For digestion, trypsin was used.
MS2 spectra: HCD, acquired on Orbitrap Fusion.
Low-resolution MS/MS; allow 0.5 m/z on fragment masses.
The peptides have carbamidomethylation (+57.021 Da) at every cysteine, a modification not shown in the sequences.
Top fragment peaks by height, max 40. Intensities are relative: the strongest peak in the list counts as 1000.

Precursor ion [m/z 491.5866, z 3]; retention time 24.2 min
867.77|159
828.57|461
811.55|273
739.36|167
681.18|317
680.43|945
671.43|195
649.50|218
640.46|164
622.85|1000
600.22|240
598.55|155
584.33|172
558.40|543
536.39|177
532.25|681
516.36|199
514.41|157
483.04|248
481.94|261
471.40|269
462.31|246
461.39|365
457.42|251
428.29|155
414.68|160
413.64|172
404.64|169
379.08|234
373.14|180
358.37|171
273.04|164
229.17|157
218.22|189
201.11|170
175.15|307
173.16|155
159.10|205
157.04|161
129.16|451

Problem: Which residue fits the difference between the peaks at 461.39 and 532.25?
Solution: Taking the difference yields 70.86, in agreement with alanine (A), residue mass 71.04.

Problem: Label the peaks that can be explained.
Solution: [(175.15, "y1"), (201.11, "a2"), (229.17, "b2"), (358.37, "b3"), (461.39, "y4"), (471.40, "b8(2+)"), (532.25, "y5"), (558.40, "y10(2+)"), (622.85, "y11(2+)"), (680.43, "y12(2+)"), (828.57, "b7")]

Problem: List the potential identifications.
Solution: LDEARNELASAQR, 0.99